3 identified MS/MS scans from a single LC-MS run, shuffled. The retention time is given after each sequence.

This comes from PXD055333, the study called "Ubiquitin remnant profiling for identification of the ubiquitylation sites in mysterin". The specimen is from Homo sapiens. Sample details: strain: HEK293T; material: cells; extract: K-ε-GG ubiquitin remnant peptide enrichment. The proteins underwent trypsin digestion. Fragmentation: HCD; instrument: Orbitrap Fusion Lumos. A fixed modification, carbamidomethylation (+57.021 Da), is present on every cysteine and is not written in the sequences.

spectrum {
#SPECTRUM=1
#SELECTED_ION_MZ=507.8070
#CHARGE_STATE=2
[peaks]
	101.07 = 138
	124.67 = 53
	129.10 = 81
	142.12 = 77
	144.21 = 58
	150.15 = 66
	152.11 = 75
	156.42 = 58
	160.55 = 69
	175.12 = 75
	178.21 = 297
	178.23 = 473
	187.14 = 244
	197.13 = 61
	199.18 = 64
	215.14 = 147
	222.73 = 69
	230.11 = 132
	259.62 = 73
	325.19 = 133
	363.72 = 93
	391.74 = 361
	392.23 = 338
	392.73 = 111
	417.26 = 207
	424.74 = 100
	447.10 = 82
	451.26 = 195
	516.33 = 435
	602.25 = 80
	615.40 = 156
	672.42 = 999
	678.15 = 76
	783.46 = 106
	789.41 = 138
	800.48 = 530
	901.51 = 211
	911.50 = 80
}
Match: LTQGVVK(+114.04)R, firm
Fragment annotation:
Q immonium	101.07
y(1)	175.12
a(2)	187.14
b(2)-H2O	197.13
b(2)	215.14
internal-TQ	230.11
b(3)-H2O	325.19
y(6)-NH3++	392.23
y(2)	417.26
y(7)++	451.26
y(3)	516.33
y(4)	615.40
y(5)	672.42
y(6)-NH3	783.46
y(6)	800.48
y(7)	901.51
tR = 33.1 min

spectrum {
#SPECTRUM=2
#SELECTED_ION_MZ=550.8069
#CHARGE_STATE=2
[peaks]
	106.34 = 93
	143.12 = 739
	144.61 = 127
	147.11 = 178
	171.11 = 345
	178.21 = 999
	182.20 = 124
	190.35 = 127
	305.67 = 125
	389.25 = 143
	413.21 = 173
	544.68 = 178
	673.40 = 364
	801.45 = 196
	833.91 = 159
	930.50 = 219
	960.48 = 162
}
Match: GLEQGNLK(+114.04)K, firm
Fragment annotation:
a(2)	143.12
y(1)	147.11
b(2)	171.11
y(2)	389.25
y(5)	673.40
y(6)	801.45
y(7)	930.50
tR = 35.9 min

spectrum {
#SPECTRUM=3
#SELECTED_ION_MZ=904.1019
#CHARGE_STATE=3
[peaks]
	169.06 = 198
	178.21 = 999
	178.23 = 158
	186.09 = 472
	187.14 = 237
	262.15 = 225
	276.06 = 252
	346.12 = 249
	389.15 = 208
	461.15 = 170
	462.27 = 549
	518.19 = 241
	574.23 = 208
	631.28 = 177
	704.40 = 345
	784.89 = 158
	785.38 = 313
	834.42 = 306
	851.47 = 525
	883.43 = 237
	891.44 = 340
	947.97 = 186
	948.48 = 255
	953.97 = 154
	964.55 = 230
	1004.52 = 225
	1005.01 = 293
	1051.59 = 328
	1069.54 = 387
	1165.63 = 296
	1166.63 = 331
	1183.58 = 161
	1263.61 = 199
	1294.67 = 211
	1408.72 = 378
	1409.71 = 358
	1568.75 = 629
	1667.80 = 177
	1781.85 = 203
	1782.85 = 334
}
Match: GQCDLELINVCNENSLFK(+114.04)SLSR, firm
Fragment annotation:
b(2)-NH3	169.06
b(2)	186.09
y(2)	262.15
internal-CD	276.06
b(3)	346.12
internal-CDL	389.15
b(4)	461.15
y(4)	462.27
internal-CDLE	518.19
b(5)	574.23
y(5)	704.40
y(12)++	784.89
y(13)++	834.42
y(6)	851.47
y(14)++	891.44
y(15)++	947.97
y(15)++ isotope	948.48
y(7)	964.55
y(16)++	1004.52
y(8)	1051.59
y(9)	1165.63
y(9) isotope	1166.63
y(10)	1294.67
y(11)	1408.72
y(12)	1568.75
y(13)	1667.80
y(14)	1781.85
y(14) isotope	1782.85
tR = 88.2 min